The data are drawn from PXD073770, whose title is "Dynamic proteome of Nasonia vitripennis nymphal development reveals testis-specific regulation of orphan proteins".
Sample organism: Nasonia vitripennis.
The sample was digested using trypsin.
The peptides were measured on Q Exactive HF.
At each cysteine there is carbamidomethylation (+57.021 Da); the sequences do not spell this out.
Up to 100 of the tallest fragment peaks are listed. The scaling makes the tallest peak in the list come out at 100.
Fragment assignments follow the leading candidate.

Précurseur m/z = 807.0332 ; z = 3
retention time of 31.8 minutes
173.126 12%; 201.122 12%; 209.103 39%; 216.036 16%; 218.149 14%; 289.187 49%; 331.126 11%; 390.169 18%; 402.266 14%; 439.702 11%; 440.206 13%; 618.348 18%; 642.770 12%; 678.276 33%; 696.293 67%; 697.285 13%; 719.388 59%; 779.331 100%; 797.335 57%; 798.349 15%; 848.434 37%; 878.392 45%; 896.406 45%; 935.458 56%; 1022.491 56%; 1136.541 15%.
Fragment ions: 218.15 (y2 +AK), 289.19 (y3 +A), 402.27 (y4 +I), 618.35 (y6 +SE), 719.39 (y7 +T), 848.43 (y8 +E), 935.46 (y9 +S), 1022.49 (y10 +S), 1136.54 (y11 +N), 209.10 (b2 +AH), 696.29 (b7), 797.34 (b8 +T), 896.41 (b9 +V), 201.12 (y2-NH3), 678.28 (b7-H2O), 779.33 (b8-H2O), 390.17 (b8-H2O(2+)), 878.39 (b9-H2O), 439.70 (b9-H2O(2+)), 331.13 (TDN internal)
Interpretation: AHADDSVTVTDNGNSSETSEIAAK
Assignment confidence: very strong, 99%
Theoretical neutral mass: 2418.0783 Da
Share of listed intensity explained: 90%
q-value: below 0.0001